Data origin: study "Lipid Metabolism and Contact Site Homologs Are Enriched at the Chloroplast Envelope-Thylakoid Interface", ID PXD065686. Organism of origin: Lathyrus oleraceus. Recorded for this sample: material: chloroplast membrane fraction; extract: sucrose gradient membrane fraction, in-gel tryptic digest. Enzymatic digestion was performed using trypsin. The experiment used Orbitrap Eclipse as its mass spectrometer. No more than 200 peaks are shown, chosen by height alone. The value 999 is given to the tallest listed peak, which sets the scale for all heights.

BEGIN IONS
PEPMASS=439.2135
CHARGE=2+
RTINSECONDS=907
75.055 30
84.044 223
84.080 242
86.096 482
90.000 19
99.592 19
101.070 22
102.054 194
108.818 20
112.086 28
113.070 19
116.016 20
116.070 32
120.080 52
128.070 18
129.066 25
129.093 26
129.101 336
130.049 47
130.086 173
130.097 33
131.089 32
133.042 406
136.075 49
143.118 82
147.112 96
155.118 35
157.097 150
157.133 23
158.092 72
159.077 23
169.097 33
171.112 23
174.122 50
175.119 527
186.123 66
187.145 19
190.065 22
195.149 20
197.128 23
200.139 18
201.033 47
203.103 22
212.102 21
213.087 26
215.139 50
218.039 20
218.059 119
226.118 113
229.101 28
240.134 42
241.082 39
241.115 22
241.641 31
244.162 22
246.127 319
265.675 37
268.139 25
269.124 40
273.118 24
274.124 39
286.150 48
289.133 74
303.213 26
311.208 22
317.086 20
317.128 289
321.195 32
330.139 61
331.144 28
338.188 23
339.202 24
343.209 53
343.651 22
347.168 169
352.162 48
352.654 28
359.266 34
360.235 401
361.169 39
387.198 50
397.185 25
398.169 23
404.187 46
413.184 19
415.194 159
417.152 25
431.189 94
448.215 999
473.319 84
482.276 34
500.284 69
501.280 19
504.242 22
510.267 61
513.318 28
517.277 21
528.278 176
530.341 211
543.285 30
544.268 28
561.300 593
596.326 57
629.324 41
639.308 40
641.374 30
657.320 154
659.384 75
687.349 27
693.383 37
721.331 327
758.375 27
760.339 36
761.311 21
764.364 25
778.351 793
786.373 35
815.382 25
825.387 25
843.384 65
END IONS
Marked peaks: 175.119 = y1 +R, 347.168 = y3 +GD, 448.215 = y4 +T, 561.300 = y5 +I, 721.331 = y6 +C(+57.02), 361.169 = y6^2, 778.351 = y7 +G, 157.097 = b2 +VG, 317.128 = b3 +C(+57.02), 158.092 = y1-NH3, 273.118 = y2-NH3, 330.139 = y3-NH3, 431.189 = y4-NH3, 543.285 = y5-H2O, 544.268 = y5-NH3, 352.162 = y6-H2O^2, 352.654 = y6-NH3^2, 760.339 = y7-H2O, 129.101 = a2, 289.133 = a3, 159.077 = internal TG, 187.145 = internal IT-CO, 190.065 = internal GC(+57.02)-CO, 197.128 = internal IT-H2O, 215.139 = internal IT, 218.059 = internal GC(+57.02), 246.127 = internal C(+57.02)I-CO, 274.124 = internal C(+57.02)I, 331.144 = internal GC(+57.02)I, 86.096 = immonium L/I, 112.086 = immonium R-NH3, 133.042 = immonium C(cam)
Proposed peptide: VGC(+57.02)ITGDR [99%]
Mass error: +0.1 ppm | Residues the ladder does not order: G6-D7
Probably co-isolated: EREIEEGIGKR [z=3] - 286.150 = b2, 303.213 = y2, 360.235 = y3, 415.194 = b3, 473.319 = y4, 528.278 = b4, 530.341 = y5, 657.320 = b5, 659.384 = y6, 843.384 = b7